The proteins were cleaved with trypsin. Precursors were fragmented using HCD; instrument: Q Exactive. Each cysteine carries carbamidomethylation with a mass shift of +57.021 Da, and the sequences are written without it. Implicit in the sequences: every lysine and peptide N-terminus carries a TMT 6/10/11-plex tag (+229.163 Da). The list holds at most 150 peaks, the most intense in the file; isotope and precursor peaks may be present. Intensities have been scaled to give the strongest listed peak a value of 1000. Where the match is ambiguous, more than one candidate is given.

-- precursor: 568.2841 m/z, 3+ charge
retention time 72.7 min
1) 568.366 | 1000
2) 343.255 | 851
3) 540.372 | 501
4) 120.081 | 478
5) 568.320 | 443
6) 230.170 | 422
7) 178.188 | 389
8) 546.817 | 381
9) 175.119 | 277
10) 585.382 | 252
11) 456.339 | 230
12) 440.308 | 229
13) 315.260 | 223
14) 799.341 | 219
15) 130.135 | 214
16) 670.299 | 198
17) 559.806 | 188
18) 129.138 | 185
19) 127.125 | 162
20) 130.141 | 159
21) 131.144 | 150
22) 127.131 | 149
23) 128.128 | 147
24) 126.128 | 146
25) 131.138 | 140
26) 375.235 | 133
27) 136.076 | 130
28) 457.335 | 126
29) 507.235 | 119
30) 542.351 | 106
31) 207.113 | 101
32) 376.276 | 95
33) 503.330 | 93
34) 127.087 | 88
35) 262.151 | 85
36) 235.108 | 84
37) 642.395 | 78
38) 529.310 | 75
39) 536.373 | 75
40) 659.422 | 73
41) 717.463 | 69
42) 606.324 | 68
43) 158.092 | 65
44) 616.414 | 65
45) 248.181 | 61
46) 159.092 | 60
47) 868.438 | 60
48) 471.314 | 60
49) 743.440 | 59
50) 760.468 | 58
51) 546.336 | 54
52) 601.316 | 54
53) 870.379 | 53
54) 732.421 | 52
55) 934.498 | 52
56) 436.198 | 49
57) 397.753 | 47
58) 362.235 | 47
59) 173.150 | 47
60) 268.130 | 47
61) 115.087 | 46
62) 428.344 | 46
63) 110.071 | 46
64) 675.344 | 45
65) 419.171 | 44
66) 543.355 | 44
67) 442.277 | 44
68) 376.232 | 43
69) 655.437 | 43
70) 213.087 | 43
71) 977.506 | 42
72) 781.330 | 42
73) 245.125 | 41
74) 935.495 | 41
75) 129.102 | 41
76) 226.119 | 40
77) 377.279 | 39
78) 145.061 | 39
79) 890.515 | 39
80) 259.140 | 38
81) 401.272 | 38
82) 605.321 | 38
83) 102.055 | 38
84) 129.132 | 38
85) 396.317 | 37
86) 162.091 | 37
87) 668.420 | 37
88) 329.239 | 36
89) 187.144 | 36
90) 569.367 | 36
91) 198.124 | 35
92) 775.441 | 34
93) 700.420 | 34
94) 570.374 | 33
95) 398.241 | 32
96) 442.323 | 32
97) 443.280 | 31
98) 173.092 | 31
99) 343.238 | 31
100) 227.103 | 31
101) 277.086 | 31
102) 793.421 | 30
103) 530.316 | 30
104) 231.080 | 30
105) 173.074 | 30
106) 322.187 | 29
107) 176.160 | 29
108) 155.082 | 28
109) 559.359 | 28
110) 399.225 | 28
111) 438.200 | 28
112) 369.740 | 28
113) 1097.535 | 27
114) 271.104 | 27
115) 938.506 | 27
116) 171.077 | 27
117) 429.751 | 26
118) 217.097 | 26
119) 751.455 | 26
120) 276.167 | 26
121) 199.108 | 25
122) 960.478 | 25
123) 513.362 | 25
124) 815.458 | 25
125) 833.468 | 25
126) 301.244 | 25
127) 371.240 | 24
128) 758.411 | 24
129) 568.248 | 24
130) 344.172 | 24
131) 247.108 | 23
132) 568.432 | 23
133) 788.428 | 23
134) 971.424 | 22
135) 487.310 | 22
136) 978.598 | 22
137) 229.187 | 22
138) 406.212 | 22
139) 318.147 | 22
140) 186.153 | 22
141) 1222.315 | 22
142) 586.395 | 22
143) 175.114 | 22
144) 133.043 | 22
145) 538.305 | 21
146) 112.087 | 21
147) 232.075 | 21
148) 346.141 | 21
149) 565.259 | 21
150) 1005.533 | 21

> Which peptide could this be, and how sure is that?
LIEM[+15.9949]TAEYACTR (99%)

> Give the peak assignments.
imm E 102.055, imm R-17 112.087, reporter 126.128, reporter 127.125, reporter 127.131, reporter 128.128, reporter 129.132, reporter 129.138, reporter 130.135, reporter 130.141, reporter 131.138, reporter 131.144, imm C(cam) 133.043, imm Y 136.076, y1-17 158.092, y1 175.119, tag ion 230.170, y2-17 259.140, y2 276.167, a1 315.260, b1 343.255, y3-17 419.171, a2 428.344, y3 436.198, b2 456.339, y4 507.235, b3 585.382, b4-64 668.420, y5 670.299, b4 732.421, y6-18 781.330, y6 799.341, b5-18 815.458, b5 833.468, y7 870.379, y8 971.424

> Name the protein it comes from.
Complex I assembly factor ACAD9, mitochondrial (ACAD9, Q9H845), residues 318 to 329.

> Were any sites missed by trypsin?
Missed cleavages: none.

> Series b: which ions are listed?
b1, b2, b3, b4 and b5.